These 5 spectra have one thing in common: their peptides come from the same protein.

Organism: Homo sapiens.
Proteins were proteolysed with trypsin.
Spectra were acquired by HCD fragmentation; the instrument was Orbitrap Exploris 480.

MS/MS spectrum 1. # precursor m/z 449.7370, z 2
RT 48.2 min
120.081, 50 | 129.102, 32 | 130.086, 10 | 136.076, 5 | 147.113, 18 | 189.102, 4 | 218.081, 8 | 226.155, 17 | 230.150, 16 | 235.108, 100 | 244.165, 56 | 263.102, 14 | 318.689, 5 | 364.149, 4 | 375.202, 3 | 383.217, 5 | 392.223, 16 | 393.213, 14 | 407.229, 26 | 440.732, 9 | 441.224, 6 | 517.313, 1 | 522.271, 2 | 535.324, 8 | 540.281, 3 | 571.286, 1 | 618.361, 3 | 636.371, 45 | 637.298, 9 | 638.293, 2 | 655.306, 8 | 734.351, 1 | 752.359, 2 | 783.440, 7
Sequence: N(deam)FTKYPK (confidence 0.99)
Annotated peaks: 120.081 F immonium, 129.102 y1-18, 130.086 y1-17, 136.076 Y immonium, 147.113 y1, 226.155 y2-18, 230.150 internal-TK, 235.108 a2, 244.165 y2, 263.102 b2, 318.689 y5^2, 364.149 b3, 375.202 internal-TKY-18, 383.217 y6-18^2, 392.223 y6^2, 393.213 internal-TKY, 407.229 y3, 440.732 prec-18^2, 441.224 prec-17^2, 517.313 y4-18, 535.324 y4, 540.281 internal-FTKY, 618.361 y5-18, 636.371 y5, 637.298 b5-18, 655.306 b5, 734.351 b6-18, 752.359 b6, 783.440 y6

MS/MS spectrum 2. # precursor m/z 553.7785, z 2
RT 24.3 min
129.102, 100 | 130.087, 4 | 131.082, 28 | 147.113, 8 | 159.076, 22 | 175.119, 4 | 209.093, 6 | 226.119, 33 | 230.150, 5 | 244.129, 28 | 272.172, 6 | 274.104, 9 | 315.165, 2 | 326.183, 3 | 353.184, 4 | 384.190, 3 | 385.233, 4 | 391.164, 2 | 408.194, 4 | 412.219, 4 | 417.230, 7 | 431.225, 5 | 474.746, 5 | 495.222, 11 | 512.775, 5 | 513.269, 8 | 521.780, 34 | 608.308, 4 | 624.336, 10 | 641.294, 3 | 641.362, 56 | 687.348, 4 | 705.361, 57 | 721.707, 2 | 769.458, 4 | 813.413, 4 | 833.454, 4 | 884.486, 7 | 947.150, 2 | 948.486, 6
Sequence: SADKPLSNM(ox)K (confidence 0.99)
Annotated peaks: 129.102 y1-18, 130.087 y1-17, 131.082 a2, 147.113 y1, 159.076 b2, 230.150 y2-64, 274.104 b3, 315.165 internal-ADK, 353.184 y6^2, 384.190 b4-18, 385.233 y7-64^2, 391.164 y3-17, 408.194 y3, 412.219 internal-ADKP, 417.230 y7^2, 431.225 y4-64, 474.746 y8^2, 495.222 y4, 521.780 prec-64^2, 608.308 y5, 641.362 y6-64, 687.348 y6-18, 705.361 y6, 769.458 y7-64, 813.413 b8, 833.454 y7, 884.486 y8-64, 948.486 y8

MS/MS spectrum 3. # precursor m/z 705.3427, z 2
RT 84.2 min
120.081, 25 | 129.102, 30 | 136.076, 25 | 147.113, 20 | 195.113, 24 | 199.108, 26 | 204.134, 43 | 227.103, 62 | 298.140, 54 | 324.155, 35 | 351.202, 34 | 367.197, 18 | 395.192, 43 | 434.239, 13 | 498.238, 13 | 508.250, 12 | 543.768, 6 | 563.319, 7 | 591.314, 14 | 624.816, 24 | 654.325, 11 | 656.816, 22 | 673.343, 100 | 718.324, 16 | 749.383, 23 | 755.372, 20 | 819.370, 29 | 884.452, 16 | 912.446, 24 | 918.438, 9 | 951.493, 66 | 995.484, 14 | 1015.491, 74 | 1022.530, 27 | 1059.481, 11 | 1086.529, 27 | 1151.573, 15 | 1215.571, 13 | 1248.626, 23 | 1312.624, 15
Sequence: PPEAPVTGYM(ox)FGK (confidence 0.99)
Annotated peaks: 120.081 F immonium, 129.102 y1-18, 136.076 Y immonium, 147.113 y1, 195.113 b2, 199.108 internal-PE-28, 204.134 y2, 227.103 internal-PE, 298.140 internal-PEA, 324.155 b3, 351.202 y3, 367.197 a4, 395.192 b4, 434.239 y4-64, 498.238 y4, 508.250 y9^2, 543.768 y10^2, 563.319 a6, 591.314 b6, 624.816 y12-64^2, 654.325 y6-64, 656.816 y12^2, 673.343 prec-64^2, 718.324 y6, 749.383 b8, 755.372 y7-64, 819.370 y7, 884.452 a9, 912.446 b9, 918.438 y8, 951.493 y9-64, 995.484 b10-64, 1015.491 y9, 1022.530 y10-64, 1059.481 b10, 1086.529 y10, 1151.573 y11-64, 1215.571 y11, 1248.626 y12-64, 1312.624 y12

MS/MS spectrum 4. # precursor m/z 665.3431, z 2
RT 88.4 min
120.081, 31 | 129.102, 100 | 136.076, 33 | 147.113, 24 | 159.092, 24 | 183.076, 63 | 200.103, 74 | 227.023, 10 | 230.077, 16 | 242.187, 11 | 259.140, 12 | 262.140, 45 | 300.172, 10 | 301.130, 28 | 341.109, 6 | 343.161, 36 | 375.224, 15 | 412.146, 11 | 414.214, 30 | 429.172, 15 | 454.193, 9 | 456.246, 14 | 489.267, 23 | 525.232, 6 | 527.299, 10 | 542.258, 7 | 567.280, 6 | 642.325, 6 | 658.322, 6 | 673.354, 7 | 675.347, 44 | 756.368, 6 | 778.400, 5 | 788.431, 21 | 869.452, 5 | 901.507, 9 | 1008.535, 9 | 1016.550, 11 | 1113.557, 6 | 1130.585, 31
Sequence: AQNDLIWNIKD (confidence 0.99)
Annotated peaks: 159.092 W immonium, 183.076 b2-17, 200.103 b2, 230.077 internal-ND, 242.187 internal-IK, 262.140 y2, 300.172 internal-IW, 301.130 internal-WN, 343.161 internal-NDL, 375.224 y3, 412.146 b4-17, 414.214 internal-IWN, 429.172 b4, 456.246 internal-NDLI, 489.267 y4, 525.232 b5-17, 527.299 internal-LIWN, 542.258 b5, 658.322 y5-17, 675.347 y5, 788.431 y6, 901.507 y7, 1016.550 y8, 1113.557 y9-17, 1130.585 y9

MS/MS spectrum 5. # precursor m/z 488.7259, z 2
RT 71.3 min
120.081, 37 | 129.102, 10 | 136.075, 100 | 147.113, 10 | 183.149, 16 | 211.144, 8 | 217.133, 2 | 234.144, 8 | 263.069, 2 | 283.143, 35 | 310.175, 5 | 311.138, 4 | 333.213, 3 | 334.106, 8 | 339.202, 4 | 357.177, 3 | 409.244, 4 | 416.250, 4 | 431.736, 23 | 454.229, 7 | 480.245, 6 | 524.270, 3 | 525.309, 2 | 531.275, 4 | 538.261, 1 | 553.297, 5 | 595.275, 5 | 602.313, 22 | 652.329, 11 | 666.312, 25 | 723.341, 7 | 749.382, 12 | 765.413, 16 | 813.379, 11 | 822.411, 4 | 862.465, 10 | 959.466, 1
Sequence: YFADM(ox)VSK (confidence 0.99)
Annotated peaks: 120.081 F immonium, 129.102 y1-18, 136.075 Y immonium, 147.113 y1, 234.144 y2, 263.069 internal-DM(ox), 283.143 a2, 311.138 b2, 333.213 y3, 334.106 internal-ADM(ox), 416.250 y4-64, 480.245 y4, 531.275 y5-64, 595.275 y5, 602.313 y6-64, 666.312 y6, 749.382 y7-64, 813.379 y7

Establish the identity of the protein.
Poly [ADP-ribose] polymerase 1 (PARP1, P09874).

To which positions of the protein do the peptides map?
AQNDLIWNIKD (240-250), SADKPLSNMK (385-394), NFTKYPK (630-636), PPEAPVTGYMFGK (881-893), YFADMVSK (896-903).

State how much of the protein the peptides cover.
49 of 1014 residues, which is 5%.